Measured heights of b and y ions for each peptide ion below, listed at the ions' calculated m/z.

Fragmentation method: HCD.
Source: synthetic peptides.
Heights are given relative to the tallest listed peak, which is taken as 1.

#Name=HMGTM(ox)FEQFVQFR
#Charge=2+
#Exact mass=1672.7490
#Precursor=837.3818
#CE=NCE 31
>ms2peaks
'175.119': 0.262 = y1
'269.107': 1.000 = b2
'322.187': 0.086 = y2
'326.128': 0.066 = b3
'450.246': 0.201 = y3
'549.314': 0.087 = y4
'696.383': 0.102 = y5
'824.441': 0.271 = y6
'953.484': 0.116 = y7
'1100.552': 0.236 = y8
'1405.657': 0.319 = y11
'1536.697': 0.116 = y12

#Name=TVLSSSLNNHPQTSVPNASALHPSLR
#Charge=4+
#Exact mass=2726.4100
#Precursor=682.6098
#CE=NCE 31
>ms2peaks
'175.119': 0.031 = y1
'201.123': 1.000 = b2
'288.203': 0.009 = y2
'305.177': 0.078 = y5^2
'314.207': 0.126 = b3
'361.719': 0.028 = y6^2
'375.235': 0.012 = y3
'388.216': 0.015 = y11^3
'397.238': 0.036 = y7^2
'401.239': 0.029 = b4
'440.754': 0.059 = y8^2
'472.288': 0.447 = y4
'476.272': 0.053 = y9^2
'533.294': 0.029 = y10^2
'558.969': 0.032 = y16^3
'581.820': 0.961 = y11^2
'604.655': 0.009 = y17^3
'609.347': 0.240 = y5
'631.354': 0.039 = y12^2
'642.670': 0.013 = y18^3
'680.684': 0.077 = y19^3
'718.379': 0.082 = y20^3
'722.431': 0.129 = y6
'725.394': 0.020 = y14^2
'747.389': 0.133 = y21^3
'776.400': 0.215 = y22^3
'793.468': 0.099 = y7
'805.411': 0.357 = y23^3
'837.950': 0.119 = y16^2
'843.105': 0.291 = y24^3
'880.500': 0.176 = y8
'906.479': 0.018 = y17^2
'951.537': 0.075 = y9
'963.501': 0.013 = y18^2
'1020.522': 0.019 = y19^2
'1065.580': 0.060 = y10
'1120.580': 0.026 = y21^2
'1162.633': 0.373 = y11
'1207.612': 0.027 = y23^2
'1449.781': 0.008 = y14

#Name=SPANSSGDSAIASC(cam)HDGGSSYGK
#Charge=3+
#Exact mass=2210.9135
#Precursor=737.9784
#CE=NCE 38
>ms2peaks
'147.113': 0.266 = y1
'185.092': 1.000 = b2
'204.134': 0.709 = y2
'256.129': 0.500 = b3
'367.198': 0.287 = y3
'370.172': 0.302 = b4
'454.230': 0.103 = y4
'457.204': 0.078 = b5
'577.730': 0.122 = y11^2
'598.283': 0.085 = y6
'613.249': 0.183 = y12^2
'655.305': 0.489 = y7
'669.791': 0.079 = y13^2
'705.309': 0.078 = y14^2
'716.285': 0.057 = b8
'770.332': 0.440 = y8
'874.354': 0.063 = b10
'907.390': 0.309 = y9
'921.882': 0.058 = y19^2
'1067.421': 0.209 = y10
'1154.453': 0.343 = y11
'1225.490': 0.635 = y12
'1338.574': 0.198 = y13
'1409.611': 0.071 = y14

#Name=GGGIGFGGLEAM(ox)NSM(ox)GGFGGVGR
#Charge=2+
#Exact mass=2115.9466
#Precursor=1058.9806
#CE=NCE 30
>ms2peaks
'175.119': 0.364 = y1
'232.140': 1.000 = y2
'285.156': 0.112 = b4
'331.209': 0.240 = y3
'342.177': 0.159 = b5
'388.230': 0.447 = y4
'445.252': 0.976 = y5
'489.246': 0.241 = b6
'546.267': 0.091 = b7
'592.320': 0.406 = y6
'603.289': 0.317 = b8
'649.342': 0.341 = y7
'706.363': 0.955 = y8
'716.373': 0.161 = b9
'845.415': 0.259 = b10
'853.398': 0.314 = y9
'916.452': 0.147 = b11
'940.431': 0.482 = y10
'1054.474': 0.563 = y11
'1201.509': 0.352 = y12
'1272.546': 0.590 = y13
'1401.589': 0.423 = y14
'1514.673': 0.113 = y15
'1571.694': 0.126 = y16
'1628.716': 0.196 = y17

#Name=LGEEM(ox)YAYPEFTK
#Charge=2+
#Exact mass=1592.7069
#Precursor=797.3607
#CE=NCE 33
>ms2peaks
'147.113': 0.100 = y1
'171.113': 0.151 = b2
'248.160': 0.158 = y2
'300.155': 0.104 = b3
'395.229': 0.211 = y3
'429.198': 0.054 = b4
'524.271': 0.049 = y4
'576.233': 0.039 = b5
'583.265': 0.016 = y9^2
'621.324': 1.000 = y5
'739.297': 0.012 = b6
'784.388': 0.358 = y6
'810.334': 0.023 = b7
'855.425': 0.266 = y7
'973.397': 0.029 = b8
'1018.488': 0.257 = y8
'1165.523': 0.069 = y9
'1294.566': 0.023 = y10
'1480.630': 0.022 = y12